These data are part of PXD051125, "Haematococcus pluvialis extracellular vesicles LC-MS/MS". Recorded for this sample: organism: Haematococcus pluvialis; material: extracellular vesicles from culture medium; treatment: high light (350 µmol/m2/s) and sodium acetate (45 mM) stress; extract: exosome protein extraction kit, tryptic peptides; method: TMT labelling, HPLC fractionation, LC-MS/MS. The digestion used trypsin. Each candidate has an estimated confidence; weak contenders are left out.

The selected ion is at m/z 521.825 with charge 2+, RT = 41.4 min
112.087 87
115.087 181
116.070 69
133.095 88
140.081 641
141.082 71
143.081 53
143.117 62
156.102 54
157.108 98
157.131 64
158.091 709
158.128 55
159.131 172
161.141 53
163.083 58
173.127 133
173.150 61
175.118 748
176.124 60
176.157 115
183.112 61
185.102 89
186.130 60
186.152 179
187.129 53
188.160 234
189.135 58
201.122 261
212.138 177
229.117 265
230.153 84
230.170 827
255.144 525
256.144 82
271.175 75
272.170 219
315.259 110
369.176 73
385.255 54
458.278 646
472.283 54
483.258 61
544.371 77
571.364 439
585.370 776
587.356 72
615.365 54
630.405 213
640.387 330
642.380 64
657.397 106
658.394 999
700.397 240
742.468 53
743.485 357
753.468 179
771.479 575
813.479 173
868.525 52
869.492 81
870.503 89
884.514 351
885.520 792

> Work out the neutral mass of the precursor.
By the relation M = (m/z − 1.00728) × 2, M is 1041.635 Da.

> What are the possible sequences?
[TMT6plex]-LDLSLPR (confidence 99%)

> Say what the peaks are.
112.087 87 immonium R-NH3
115.087 181 unassigned
116.070 69 unassigned
133.095 88 unassigned
140.081 641 unassigned
141.082 71 unassigned
143.081 53 unassigned
143.117 62 unassigned
156.102 54 unassigned
157.108 98 y1-H2O
157.131 64 unassigned
158.091 709 y1-NH3
158.128 55 unassigned
159.131 172 unassigned
161.141 53 unassigned
163.083 58 unassigned
173.127 133 internal-LS-CO
173.150 61 unassigned
175.118 748 y1
176.124 60 unassigned
176.157 115 unassigned
183.112 61 internal-LS-H2O
185.102 89 unassigned
186.130 60 unassigned
186.152 179 unassigned
187.129 53 unassigned
188.160 234 unassigned
189.135 58 unassigned
201.122 261 internal-LS
212.138 177 unassigned
229.117 265 internal-DL
230.153 84 unassigned
230.170 827 tag ion
255.144 525 y2-NH3
256.144 82 unassigned
271.175 75 unassigned
272.170 219 y2
315.259 110 a1
369.176 73 unassigned
385.255 54 y3
458.278 646 b2
472.283 54 y4
483.258 61 unassigned
544.371 77 unassigned
571.364 439 b3
585.370 776 y5
587.356 72 unassigned
615.365 54 unassigned
630.405 213 unassigned
640.387 330 b4-H2O
642.380 64 unassigned
657.397 106 unassigned
658.394 999 b4
700.397 240 y6
742.468 53 unassigned
743.485 357 a5
753.468 179 b5-H2O
771.479 575 b5
813.479 173 unassigned
868.525 52 b6
869.492 81 unassigned
870.503 89 unassigned
884.514 351 unassigned
885.520 792 unassigned

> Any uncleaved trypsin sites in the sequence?
No.

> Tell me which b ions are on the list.
b2, b3, b4, b5 and b6.

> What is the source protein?
Uncharacterized protein (HaLaN_10926, A0A699YX09, Haematococcus lacustris), residues 49 to 55; it is shared, with other genes numbering 2.

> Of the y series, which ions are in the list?
y1, y2, y3, y4, y5 and y6.